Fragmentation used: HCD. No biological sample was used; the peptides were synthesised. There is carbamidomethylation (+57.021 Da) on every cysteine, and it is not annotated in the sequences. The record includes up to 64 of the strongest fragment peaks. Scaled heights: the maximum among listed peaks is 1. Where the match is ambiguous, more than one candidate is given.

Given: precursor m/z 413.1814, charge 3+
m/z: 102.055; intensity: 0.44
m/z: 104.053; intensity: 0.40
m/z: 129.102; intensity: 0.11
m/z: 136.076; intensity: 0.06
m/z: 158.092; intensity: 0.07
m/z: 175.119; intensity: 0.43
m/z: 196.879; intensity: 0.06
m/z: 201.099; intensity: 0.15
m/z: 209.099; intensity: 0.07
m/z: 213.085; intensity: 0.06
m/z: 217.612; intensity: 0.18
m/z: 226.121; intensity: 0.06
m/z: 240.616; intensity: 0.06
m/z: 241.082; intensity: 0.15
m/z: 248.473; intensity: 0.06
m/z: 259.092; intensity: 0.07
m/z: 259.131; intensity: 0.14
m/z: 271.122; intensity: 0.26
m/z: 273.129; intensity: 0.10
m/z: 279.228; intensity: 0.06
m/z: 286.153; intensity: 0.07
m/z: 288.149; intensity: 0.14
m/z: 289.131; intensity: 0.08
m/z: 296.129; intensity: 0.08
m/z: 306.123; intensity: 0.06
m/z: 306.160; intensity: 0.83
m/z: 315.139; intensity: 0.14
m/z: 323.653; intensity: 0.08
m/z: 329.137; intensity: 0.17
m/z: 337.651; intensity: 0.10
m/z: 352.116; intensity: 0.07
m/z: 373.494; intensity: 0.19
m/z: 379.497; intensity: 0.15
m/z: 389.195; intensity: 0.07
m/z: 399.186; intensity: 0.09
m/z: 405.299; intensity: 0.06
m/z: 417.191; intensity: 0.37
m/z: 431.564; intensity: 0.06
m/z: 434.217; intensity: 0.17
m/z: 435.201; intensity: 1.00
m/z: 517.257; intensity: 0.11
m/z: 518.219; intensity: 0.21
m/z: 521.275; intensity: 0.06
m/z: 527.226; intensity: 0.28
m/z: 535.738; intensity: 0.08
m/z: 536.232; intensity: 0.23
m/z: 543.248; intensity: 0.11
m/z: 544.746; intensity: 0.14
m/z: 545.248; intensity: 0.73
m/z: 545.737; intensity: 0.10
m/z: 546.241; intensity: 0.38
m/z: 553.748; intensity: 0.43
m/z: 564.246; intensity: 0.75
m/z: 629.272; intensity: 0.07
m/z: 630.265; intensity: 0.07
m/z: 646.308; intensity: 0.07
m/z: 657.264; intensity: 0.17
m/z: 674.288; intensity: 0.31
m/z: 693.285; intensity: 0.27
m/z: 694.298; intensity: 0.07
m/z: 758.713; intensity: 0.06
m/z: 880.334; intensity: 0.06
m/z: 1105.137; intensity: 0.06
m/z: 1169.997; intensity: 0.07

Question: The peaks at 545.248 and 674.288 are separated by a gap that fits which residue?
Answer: gap=129.040; residue=glutamate (E); residue mass=129.043

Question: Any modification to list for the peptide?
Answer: No, none to report.

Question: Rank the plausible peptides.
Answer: MREQEEEMR (confident, 99%)

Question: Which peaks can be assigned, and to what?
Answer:
* 435.201 = y3
* 306.160 = y2
* 564.246 = y4
* 545.248 = b4
* 102.055 = E immonium
* 175.119 = y1
* 553.748 = y8^2
* 104.053 = M immonium
* 546.241 = y4-H2O
* 417.191 = b3
* 674.288 = b5
* 693.285 = y5
* 271.122 = b2-NH3
* 657.264 = b5-NH3
* 329.137 = b5-NH3^2
* 241.082 = EE-H2O internal
* 288.149 = b2
* 544.746 = y8-H2O^2
* 543.248 = REQE internal
* 517.257 = a4
* 337.651 = b5^2
* 273.129 = b4^2
* 399.186 = b3-H2O
* 289.131 = y2-NH3
* 389.195 = a3
* 158.092 = y1-NH3
* 286.153 = RE internal
* 209.099 = b3^2
* 259.092 = EE internal

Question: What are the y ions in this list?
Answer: y1, y2, y3, y4, y5 and y8.

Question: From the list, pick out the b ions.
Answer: b2, b3, b4 and b5.

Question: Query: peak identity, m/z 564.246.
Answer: Assignment for m/z 564.246: y4, i.e. the last 4 residues (EEMR), charge 1+.